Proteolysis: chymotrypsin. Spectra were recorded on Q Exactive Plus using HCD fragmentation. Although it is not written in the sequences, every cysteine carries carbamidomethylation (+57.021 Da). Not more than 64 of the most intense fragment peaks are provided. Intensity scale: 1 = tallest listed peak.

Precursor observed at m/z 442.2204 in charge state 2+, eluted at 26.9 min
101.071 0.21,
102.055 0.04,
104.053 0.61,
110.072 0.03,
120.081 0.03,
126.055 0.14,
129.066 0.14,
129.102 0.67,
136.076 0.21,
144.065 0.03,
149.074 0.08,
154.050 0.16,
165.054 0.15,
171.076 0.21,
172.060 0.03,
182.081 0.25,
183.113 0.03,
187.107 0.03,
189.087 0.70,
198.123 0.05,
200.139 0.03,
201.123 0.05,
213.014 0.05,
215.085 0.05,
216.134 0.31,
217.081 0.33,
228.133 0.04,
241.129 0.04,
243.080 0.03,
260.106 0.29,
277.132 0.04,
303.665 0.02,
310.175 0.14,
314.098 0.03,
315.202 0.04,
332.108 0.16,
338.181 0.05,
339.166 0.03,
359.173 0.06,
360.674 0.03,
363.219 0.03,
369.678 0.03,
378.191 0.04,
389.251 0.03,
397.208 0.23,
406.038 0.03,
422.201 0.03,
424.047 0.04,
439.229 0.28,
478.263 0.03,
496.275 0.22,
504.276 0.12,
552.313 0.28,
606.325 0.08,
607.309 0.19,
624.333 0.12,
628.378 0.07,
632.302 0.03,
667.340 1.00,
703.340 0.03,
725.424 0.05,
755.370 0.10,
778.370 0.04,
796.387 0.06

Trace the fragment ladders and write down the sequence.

The precursor sits at m/z 442.2204 with charge 2+, so the neutral mass is 882.426 Da.

y ladder, starting at 19.018 for water plus a proton, read from the C-terminus:
y1 182.081: +163.063 = Y
y2 310.175: +128.094 = K
y3 397.208: +87.033 = S
y4 496.275: +99.067 = V
y5 624.333: +128.058 = Q
y6 755.370: +131.037 = M
Intact peptide (MH+) less the final y ion: 128.06 = a gap, perhaps Q, or A + G

b ions read from the N-terminal end; the starting point is a proton (1.007):
b(n) 129.066: +128.059 = a gap, perhaps Q, or A + G
b(n) 260.106: +131.040 = M

That gives [gap 128.059]MQVSKY; these steps do not settle the rest.

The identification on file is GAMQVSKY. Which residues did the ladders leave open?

128.059 Da is GA, whose residues add up to 128.059.
Its calculated mass is 882.427 Da, and the precursor gives 882.426.

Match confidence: confident, 99%
Identified fragments: 104.053 imm(M); 260.106 b(3); 182.081 y(1); 397.208 y(3); 496.275 y(4); 101.071 a(2); 136.076 imm(Y); 607.309 y(5)-NH3; 310.175 y(2); 129.066 b(2); 624.333 y(5); 755.370 y(6); 606.325 y(5)-H2O; 359.173 internal MQV; 378.191 y(6)^2+; 315.202 internal VSK; 369.678 y(6)-NH3^2+; 478.263 y(4)-H2O; 303.665 y(5)-H2O^2+